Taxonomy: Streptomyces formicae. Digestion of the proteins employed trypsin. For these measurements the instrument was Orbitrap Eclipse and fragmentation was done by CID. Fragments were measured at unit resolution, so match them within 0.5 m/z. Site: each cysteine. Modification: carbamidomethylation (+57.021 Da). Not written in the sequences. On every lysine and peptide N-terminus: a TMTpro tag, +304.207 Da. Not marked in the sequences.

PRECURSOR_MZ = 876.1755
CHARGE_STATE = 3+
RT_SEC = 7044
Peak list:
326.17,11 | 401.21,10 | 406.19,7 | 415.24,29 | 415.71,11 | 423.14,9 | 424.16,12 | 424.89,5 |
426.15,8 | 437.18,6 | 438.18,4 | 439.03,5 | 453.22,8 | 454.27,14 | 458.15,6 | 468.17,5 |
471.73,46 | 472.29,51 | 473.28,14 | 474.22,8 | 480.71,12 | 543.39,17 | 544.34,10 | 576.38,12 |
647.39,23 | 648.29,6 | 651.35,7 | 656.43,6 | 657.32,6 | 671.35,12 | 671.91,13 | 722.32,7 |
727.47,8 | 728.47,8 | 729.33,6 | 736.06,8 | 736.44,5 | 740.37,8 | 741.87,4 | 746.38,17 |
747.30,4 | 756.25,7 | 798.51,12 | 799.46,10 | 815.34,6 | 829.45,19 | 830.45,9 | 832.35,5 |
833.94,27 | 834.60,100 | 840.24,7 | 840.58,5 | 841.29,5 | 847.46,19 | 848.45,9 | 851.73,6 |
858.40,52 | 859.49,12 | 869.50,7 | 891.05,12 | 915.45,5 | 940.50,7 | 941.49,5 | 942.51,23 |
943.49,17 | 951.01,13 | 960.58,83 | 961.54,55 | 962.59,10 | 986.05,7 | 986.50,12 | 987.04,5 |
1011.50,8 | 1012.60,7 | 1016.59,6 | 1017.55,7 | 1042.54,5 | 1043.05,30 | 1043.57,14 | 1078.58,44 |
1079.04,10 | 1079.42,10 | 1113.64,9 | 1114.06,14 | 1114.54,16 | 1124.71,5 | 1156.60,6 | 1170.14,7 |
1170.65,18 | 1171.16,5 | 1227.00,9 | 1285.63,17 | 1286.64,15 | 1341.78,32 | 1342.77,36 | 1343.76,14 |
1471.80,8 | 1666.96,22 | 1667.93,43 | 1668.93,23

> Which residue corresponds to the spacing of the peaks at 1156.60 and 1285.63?
The separation is 129.03, consistent with glutamate (E) at residue mass 129.04.

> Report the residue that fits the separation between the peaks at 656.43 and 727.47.
gap=71.04; residue=alanine (A); residue mass=71.04

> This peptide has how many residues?
The peptide has 23 residues.

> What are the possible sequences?
1) AEAAVTLPVEPVEFAAALAALLR: confident

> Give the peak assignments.
401.21 (y3); 472.29 (y4); 543.39 (y5); 656.43 (y6); 727.47 (y7); 798.51 (y8); 869.50 (y9); 1016.59 (y10); 1341.78 (y13); 671.35 (y13++); 736.06 (y14++); 1666.96 (y16); 833.94 (y16++); 576.38 (b3); 647.39 (b4); 746.38 (b5); 847.46 (b6); 960.58 (b7); 1156.60 (b9); 1285.63 (b10); 951.01 (b16++); 986.50 (b17++); 1043.05 (b18++); 1078.58 (b19++); 1114.06 (b20++); 1170.65 (b21++); 1227.00 (b22++); 454.27 (y4-H2O); 829.45 (b6-H2O); 942.51 (b7-H2O); 473.28 (y4 isotope); 648.29 (b4 isotope); 747.30 (b5 isotope); 830.45 (b6-H2O isotope); 848.45 (b6 isotope); 943.49 (b7-H2O isotope); 961.54 (b7 isotope); 1286.64 (b10 isotope)

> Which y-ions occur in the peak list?
y3, y4, y5, y6, y7, y8, y9, y10, y13, y14 and y16.

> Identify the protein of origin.
Putative two-component system response regulator (KY5_2137, A0A291Q6N4), residues 104 to 126.